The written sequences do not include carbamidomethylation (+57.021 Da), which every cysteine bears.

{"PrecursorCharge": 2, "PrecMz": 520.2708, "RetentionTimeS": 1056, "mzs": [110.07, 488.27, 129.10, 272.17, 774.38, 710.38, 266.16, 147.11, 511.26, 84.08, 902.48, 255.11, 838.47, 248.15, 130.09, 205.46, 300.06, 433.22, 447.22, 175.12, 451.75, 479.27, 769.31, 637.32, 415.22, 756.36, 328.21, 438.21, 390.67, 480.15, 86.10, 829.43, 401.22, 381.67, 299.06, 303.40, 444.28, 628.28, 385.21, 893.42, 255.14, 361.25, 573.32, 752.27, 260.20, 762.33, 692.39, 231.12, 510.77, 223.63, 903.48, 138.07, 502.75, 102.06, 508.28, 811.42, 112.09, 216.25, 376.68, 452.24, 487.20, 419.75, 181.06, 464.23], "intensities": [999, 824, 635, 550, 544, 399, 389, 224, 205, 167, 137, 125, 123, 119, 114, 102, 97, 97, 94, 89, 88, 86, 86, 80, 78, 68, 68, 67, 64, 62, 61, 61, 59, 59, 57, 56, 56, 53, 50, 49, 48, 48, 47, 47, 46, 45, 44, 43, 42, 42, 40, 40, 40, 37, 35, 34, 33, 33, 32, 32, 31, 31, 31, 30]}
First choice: HKHEM(+15.99)TLK
Match confidence: 99%
Competing matches: none
Mods: oxidation on M5
Monoisotopic mass: 1038.5280 Da
Error: -1.0 ppm
Intensity explained: 71%
Bond coverage: 7 of 7
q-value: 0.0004
Fragment assignments: 84.08: Imm-K-NH3, 86.10: Imm-L/I, 102.06: Imm-E, 110.07: Imm-H, 129.10: y1-H2O, 130.09: y1-NH3, 147.11: y1, 248.15: b2-H2O, 260.20: y2, 266.16: b2, 361.25: y3, 381.67: b6-H2O++, 385.21: b3-H2O, 390.67: b6++, 419.75: y7-CH4SO++, 438.21: b7-H2O++, 444.28: y4-CH4SO, 447.22: b7++, 451.75: y7++, 488.27: precursor-CH4SO++, 508.28: y4, 511.26: precursor-H2O++, 573.32: y5-CH4SO, 637.32: y5, 710.38: y6-CH4SO, 756.36: y6-H2O, 762.33: b6-H2O, 774.38: y6, 829.43: b7-CH4SO, 893.42: b7, 902.48: y7

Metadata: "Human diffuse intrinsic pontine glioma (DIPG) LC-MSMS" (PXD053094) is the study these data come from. Sample: Homo sapiens. Recorded for this sample: material: anti-Flag immunoprecipitate from whole-cell lysate; extract: Flag affinity pull-down, SDS-PAGE gel bands. Peptides were generated by digestion with trypsin. Tandem mass spectra were obtained on Q Exactive HF by means of HCD fragmentation.